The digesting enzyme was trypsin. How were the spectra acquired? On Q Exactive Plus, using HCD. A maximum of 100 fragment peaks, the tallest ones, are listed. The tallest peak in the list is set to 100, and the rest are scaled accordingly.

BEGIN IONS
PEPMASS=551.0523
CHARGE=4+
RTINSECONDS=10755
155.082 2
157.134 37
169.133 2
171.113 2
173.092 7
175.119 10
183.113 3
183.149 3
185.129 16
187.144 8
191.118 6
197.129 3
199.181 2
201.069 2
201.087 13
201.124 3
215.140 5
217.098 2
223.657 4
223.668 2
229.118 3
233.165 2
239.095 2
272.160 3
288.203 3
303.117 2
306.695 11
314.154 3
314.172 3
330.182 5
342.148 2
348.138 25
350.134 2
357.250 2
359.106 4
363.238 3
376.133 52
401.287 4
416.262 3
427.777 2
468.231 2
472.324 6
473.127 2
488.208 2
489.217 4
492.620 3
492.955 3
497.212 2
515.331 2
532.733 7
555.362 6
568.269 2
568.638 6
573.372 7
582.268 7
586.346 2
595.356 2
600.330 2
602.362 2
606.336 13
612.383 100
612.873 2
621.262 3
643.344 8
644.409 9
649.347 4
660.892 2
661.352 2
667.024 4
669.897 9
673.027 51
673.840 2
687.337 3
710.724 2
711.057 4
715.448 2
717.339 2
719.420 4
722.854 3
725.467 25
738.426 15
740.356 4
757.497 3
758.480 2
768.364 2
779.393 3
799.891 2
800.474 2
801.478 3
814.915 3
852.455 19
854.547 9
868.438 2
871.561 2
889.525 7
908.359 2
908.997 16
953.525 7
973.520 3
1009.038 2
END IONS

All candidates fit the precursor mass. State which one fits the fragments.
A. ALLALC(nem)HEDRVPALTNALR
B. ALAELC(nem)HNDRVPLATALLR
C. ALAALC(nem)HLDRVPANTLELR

ALAELC(nem)HNDRVPLATALLR, candidate B.

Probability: 99%
Ion assignments: a2 = 157.134, y1 = 175.119, b2 = 185.129, y2 = 288.203, int. LAE = 314.172, y3 = 401.287, y8++ = 427.777, y4 = 472.324, y13+++ = 492.620, y13+++ isotope = 492.955, y10++ = 555.362, y14+++ = 568.638, y5 = 573.372, y15+++ = 606.336, y11++ = 612.873, y6 = 644.409, y16+++ = 649.347, y12-H2O++ = 660.892, y12++ = 669.897, y17+++ = 673.027, y18+++ = 710.724, y18+++ isotope = 711.057, b12++ = 722.854, y13++ = 738.426, y7 = 757.497, b13++ = 779.393, b14++ = 814.915, y14++ = 852.455, y8 = 854.547, y15++ = 908.997, y16++ = 973.520, y17++ = 1009.038